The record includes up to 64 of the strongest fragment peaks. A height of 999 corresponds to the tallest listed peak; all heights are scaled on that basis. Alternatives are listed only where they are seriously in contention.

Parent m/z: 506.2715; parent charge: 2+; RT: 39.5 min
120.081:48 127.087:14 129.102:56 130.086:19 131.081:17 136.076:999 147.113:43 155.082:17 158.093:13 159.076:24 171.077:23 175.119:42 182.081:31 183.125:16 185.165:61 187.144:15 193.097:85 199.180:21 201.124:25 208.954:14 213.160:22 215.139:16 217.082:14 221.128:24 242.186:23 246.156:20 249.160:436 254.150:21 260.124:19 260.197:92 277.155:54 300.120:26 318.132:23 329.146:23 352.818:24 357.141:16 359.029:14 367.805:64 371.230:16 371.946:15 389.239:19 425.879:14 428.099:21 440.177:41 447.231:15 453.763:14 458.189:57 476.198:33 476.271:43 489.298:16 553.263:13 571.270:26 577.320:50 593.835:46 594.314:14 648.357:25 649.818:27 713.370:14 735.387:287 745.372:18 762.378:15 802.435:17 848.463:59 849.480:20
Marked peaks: y1 at 147.113 | y2 at 260.197 | y3 at 389.239 | y4 at 476.271 | y5 at 577.320 | y6 at 648.357 | y7 at 735.387 | b2 at 277.155 | y1-H2O at 129.102 | y1-NH3 at 130.086 | y2-H2O at 242.186 | y3-H2O at 371.230 | a2 at 249.160 | internal SA-CO at 131.081 | internal SA at 159.076 | internal LS at 201.124 | internal SE at 217.082 | internal SAT at 260.124 | internal TSE-H2O at 300.120 | internal TSE at 318.132 | imm(Y) at 136.076
Best match: YLSATSELK [high, 99%]
Mods: none | Precursor error: +0.0 ppm | Share of listed intensity explained: 67% | Bond coverage: 7 of 8 | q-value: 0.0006 | Source protein: ubiquitinyl hydrolase 1 (PTSG_09392, F2UMH7) | Protein positions: 1380-1388 | Protein's organism: Salpingoeca rosetta | Stretches of unproven order: Y1-L2

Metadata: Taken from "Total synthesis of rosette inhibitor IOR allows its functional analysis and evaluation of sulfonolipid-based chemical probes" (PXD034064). The peptides result from digestion with trypsin.